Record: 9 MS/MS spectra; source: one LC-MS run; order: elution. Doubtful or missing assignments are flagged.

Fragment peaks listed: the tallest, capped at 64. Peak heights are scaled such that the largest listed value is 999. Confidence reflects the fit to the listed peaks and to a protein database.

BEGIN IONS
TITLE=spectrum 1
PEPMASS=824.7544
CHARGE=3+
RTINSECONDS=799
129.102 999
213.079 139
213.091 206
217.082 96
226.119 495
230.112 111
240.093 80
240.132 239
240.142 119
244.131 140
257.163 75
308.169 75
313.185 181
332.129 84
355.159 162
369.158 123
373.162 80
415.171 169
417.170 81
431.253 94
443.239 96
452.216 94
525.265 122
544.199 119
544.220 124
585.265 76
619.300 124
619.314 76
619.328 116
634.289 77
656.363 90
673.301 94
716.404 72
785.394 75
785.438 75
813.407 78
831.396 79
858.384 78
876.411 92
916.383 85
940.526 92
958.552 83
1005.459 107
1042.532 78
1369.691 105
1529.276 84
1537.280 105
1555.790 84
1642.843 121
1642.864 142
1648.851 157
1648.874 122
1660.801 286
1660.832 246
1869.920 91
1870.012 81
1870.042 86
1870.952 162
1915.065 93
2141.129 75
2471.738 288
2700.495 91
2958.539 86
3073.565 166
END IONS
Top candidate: unknown

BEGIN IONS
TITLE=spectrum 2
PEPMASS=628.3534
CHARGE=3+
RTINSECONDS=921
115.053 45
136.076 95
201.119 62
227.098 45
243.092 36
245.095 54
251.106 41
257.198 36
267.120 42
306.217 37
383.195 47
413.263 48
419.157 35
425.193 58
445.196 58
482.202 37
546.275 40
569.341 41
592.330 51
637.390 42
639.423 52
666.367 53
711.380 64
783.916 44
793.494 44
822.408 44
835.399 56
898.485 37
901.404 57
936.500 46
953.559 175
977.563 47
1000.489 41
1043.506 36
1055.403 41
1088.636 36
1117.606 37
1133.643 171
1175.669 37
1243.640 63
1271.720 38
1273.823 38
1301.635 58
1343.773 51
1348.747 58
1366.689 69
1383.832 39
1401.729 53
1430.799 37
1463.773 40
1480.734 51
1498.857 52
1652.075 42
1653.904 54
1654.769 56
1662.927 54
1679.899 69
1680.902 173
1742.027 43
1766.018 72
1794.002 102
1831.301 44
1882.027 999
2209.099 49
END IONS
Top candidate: RQKLIAQDYKVSYSLA [probable]
Calculated mass: 1882.0312 Da
Fragment matches:
imm. Y	136.076
b(3)	413.263
b(5)	639.423
b(8)	953.559
b(11)	1343.773
b(12)	1430.799
b(14)-H2O	1662.927
b(14)	1680.902
b(15)	1794.002

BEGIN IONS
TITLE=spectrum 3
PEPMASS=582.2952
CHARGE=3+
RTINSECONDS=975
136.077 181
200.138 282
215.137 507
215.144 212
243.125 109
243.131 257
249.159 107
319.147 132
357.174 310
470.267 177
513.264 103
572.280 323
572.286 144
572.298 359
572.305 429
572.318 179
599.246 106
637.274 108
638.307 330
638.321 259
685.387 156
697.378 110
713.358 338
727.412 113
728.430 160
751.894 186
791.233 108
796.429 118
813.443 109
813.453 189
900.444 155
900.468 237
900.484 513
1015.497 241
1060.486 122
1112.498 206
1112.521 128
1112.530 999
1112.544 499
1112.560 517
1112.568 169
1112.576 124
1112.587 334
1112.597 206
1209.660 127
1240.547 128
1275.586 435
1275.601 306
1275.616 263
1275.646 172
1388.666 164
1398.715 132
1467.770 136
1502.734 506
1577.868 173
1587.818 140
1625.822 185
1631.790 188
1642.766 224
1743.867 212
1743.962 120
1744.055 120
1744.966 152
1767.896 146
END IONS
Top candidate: LENIYPDSQIPRHY [confident]
Calculated mass: 1743.8580 Da
Fragment matches:
imm. Y	136.077
a(2)	215.137
b(2)	243.131
b(3)	357.174
b(4)	470.267
y(4)	572.298
y(10) 2+	638.307
y(5)	685.387
b(6)-NH3	713.358
y(6)	813.443
y(7)	900.468
y(8)	1015.497
b(9)	1060.486
y(9)	1112.544
y(10)	1275.616
y(12)	1502.734
y(13)	1631.790

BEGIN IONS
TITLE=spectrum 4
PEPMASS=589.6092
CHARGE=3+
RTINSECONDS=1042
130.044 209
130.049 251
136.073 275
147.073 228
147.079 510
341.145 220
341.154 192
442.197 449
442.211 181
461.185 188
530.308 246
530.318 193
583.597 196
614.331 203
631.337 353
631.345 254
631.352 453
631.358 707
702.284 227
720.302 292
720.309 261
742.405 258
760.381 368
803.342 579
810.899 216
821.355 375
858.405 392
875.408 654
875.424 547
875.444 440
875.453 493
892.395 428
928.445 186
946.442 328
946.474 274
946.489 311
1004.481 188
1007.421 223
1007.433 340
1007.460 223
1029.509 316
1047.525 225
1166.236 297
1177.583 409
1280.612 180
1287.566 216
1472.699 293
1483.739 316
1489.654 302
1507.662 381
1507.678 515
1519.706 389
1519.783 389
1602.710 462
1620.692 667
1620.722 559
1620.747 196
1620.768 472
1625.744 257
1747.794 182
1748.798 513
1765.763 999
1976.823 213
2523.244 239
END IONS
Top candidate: TPDQFMTADETRNLQ [confident]
Calculated mass: 1765.7941 Da
Fragment matches:
y(1)-NH3	130.049
y(1)	147.079
int(PDQ)	341.145
b(4)	442.197
y(4)	530.308
precursor-H2O 3+	583.597
y(5)-NH3	614.331
y(5)	631.352
b(6)-H2O	702.284
b(6)	720.302
int(PDQFMT)	720.309
y(6)	760.381
b(7)-H2O	803.342
b(7)	821.355
y(7)-NH3	858.405
y(7)	875.424
b(8)	892.395
y(8)-H2O	928.445
y(8)	946.474
b(9)	1007.421
y(9)-H2O	1029.509
y(9)	1047.525
b(13)-H2O	1489.654
b(13)	1507.662
b(14)-H2O	1602.710
b(14)	1620.722

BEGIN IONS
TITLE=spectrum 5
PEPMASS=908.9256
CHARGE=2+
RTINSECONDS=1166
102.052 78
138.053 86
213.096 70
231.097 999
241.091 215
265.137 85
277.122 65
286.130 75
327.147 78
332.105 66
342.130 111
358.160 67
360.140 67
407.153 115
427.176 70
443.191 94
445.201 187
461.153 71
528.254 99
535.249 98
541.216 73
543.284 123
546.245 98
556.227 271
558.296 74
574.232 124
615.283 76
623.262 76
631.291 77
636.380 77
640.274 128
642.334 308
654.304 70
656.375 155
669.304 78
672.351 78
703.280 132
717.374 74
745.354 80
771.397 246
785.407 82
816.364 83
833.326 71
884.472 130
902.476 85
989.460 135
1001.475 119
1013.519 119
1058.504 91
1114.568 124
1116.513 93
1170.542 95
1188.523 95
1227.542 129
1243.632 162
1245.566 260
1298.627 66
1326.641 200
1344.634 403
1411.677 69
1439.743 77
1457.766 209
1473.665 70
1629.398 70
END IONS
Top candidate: EESDLEIDKEGVIEPD [confident]
Calculated mass: 1815.8262 Da
Fragment matches:
y(2)	231.097
y(3)-H2O	342.130
int(DLE)	358.160
y(3)	360.140
b(4)	461.153
a(5)	546.245
b(5)-H2O	556.227
b(5)	574.232
b(6)	703.280
b(7)	816.364
y(9)	1001.475
y(10)	1114.568
b(10)	1188.523
b(11)-H2O	1227.542
b(11)	1245.566
b(12)	1344.634

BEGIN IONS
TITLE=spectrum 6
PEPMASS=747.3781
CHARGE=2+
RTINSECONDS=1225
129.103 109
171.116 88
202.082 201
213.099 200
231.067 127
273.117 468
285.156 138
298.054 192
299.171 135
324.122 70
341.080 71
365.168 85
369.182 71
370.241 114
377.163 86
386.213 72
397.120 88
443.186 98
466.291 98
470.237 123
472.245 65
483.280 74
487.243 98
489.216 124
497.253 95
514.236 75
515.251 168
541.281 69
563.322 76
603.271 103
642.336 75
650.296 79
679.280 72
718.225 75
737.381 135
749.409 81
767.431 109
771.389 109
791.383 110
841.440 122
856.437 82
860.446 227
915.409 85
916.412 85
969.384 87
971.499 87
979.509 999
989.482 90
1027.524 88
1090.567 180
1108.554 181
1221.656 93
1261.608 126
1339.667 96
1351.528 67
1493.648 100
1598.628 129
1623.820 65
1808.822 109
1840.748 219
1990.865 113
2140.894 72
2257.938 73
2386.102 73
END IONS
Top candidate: SNALEPDFKATSIT [probable]
Calculated mass: 1492.7409 Da
Fragment matches:
b(2)	202.082
b(3)	273.117
int(NAL)	299.171
b(4)-NH3	369.182
b(5)	515.251
y(7)-H2O	749.409
y(7)	767.431
y(9)	979.509
y(10)	1108.554
y(11)	1221.656
b(12)	1261.608

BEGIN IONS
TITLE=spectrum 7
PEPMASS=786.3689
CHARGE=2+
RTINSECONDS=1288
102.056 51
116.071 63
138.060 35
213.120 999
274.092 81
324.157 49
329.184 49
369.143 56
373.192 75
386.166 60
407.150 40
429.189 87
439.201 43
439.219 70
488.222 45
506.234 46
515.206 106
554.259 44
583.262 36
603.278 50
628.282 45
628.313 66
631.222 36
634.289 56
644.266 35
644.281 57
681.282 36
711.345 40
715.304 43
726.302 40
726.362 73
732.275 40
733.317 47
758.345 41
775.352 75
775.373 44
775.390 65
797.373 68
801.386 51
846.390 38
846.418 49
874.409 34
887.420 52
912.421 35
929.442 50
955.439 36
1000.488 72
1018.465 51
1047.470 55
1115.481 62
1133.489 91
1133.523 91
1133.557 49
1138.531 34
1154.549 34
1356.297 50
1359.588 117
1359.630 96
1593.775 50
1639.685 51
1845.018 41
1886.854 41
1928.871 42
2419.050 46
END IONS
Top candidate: IEDAAQFATADPEPP [confident]
Calculated mass: 1570.7151 Da
Fragment matches:
y(1)	116.071
y(2)	213.120
y(3)-H2O	324.157
b(4)	429.189
y(4)	439.219
b(6)	628.282
b(7)-NH3	758.345
b(7)	775.352
y(8)	797.373
b(8)	846.390
b(9)-H2O	929.442
b(10)-H2O	1000.488
b(10)	1018.465
b(11)-H2O	1115.481
b(11)	1133.523
b(13)	1359.588

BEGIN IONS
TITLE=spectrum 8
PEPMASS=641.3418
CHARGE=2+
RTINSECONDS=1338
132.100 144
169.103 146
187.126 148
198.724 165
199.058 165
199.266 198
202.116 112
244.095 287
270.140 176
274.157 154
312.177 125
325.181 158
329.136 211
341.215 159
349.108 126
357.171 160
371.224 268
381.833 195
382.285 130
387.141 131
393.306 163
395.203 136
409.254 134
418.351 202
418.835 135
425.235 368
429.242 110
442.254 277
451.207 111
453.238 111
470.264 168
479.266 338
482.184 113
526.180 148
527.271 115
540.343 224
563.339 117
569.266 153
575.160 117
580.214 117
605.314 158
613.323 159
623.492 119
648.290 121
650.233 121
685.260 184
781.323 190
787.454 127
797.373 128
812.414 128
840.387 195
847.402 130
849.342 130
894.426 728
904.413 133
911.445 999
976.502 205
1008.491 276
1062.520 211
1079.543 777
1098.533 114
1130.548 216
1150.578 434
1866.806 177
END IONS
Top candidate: ILNEPSADAPAAL [probable]
Calculated mass: 1280.6612 Da
Fragment matches:
y(1)	132.100
b(3)	341.215
y(4)	371.224
b(4)-NH3	453.238
b(4)	470.264
y(9)	812.414
b(9)-NH3	894.426
b(9)	911.445
b(10)	1008.491
b(11)-NH3	1062.520
b(11)	1079.543
b(12)	1150.578

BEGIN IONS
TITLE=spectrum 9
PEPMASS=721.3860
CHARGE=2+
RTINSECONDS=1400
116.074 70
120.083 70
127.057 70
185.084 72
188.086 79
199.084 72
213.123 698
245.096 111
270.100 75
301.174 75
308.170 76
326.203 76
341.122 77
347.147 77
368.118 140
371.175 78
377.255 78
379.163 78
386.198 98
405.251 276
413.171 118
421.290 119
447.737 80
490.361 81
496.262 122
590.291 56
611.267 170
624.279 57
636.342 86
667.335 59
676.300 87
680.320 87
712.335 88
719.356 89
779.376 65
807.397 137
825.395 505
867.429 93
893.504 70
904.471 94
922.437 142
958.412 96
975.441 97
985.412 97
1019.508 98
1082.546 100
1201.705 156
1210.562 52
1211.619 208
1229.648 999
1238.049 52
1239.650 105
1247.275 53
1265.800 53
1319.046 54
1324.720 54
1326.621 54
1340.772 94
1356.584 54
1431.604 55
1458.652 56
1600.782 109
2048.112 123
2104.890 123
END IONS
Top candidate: IPTPAEDTPPPLPP [probable]
Calculated mass: 1440.7500 Da
Fragment matches:
y(2)	213.123
y(3)	326.203
y(4)-H2O	405.251
int(PTPAED)	611.267
b(8)-H2O	807.397
b(8)	825.395
b(9)	922.437
b(10)	1019.508
b(12)-H2O	1211.619
b(12)	1229.648

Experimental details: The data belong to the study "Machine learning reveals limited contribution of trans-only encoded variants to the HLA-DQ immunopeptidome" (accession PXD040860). Source species: Homo sapiens. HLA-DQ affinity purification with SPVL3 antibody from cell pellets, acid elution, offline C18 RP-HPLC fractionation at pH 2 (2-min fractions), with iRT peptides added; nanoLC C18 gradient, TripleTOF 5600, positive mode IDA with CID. Recorded for this sample: run type: fraction series; strain: IHW09023; material: HLA-homozygous B lymphoblastoid cells; medium: RPMI with 15% fetal bovine serum and sodium pyruvate; extract: HLA-DQ-bound peptides (SPVL3 antibody affinity eluate); fraction: RP-HPLC fraction 20. No protease was used to prepare these peptides. Tandem mass spectra were obtained on TripleTOF 5600.